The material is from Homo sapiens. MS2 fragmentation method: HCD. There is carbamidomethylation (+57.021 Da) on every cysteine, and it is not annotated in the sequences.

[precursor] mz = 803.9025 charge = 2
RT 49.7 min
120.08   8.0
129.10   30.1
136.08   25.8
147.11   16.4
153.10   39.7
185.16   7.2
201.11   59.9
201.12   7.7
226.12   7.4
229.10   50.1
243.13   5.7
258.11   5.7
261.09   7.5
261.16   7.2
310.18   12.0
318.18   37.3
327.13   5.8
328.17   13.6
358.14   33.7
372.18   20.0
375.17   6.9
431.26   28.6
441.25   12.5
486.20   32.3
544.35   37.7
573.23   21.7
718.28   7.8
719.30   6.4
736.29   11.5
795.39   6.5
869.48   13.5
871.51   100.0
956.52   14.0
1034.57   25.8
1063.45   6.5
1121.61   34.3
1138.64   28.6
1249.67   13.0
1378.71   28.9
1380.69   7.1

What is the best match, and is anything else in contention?
* PMEQSYPMVLLGNK | 99%

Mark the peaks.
[(147.11, "y1"), (261.16, "y2"), (318.18, "y3"), (431.26, "y4"), (544.35, "y5"), (871.51, "y8"), (1034.57, "y9"), (1121.61, "y10"), (1249.67, "y11"), (1378.71, "y12"), (229.10, "b2"), (358.14, "b3"), (486.20, "b4"), (573.23, "b5"), (736.29, "b6"), (1063.45, "b9"), (129.10, "y1-H2O"), (718.28, "b6-H2O"), (201.11, "a2"), (795.39, "precursor-NH3^2"), (258.11, "internal EQ"), (261.09, "internal ME"), (328.17, "internal PMV"), (441.25, "internal PMVL"), (136.08, "imm(Y)")]

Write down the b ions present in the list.
b2, b3, b4, b5, b6 and b9.

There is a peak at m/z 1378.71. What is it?
m/z 1378.71 is labelled y12, which refers to the last 12 residues (EQSYPMVLLGNK), charge 1+.